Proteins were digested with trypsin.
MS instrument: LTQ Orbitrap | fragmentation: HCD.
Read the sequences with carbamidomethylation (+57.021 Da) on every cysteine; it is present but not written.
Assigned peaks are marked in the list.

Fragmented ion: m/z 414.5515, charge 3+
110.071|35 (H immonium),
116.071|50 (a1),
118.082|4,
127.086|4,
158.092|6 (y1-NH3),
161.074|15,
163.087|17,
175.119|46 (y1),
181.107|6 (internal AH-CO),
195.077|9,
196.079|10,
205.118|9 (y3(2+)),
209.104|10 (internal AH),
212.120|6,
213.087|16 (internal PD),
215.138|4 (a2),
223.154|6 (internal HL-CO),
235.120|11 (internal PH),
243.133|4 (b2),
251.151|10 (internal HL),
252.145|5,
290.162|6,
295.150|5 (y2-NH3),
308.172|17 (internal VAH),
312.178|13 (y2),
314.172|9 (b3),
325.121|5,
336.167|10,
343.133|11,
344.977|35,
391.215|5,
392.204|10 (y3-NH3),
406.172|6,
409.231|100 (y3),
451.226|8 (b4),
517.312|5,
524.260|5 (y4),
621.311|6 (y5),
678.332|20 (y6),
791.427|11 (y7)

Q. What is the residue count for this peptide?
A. It has 11 residues.

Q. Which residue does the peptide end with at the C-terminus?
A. The residue is arginine (R).

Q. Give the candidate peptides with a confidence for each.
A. [Dimethyl]-DVAHLGPDPHR
Certainty: 0.90

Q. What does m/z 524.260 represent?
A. Peak at m/z 524.260, assigned y4: the last 4 residues (DPHR), charge 1+.

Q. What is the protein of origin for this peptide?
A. Dihydropyrimidinase-related protein 2 (Dpysl2, A0AAQ4VMY7), residues 70 to 80.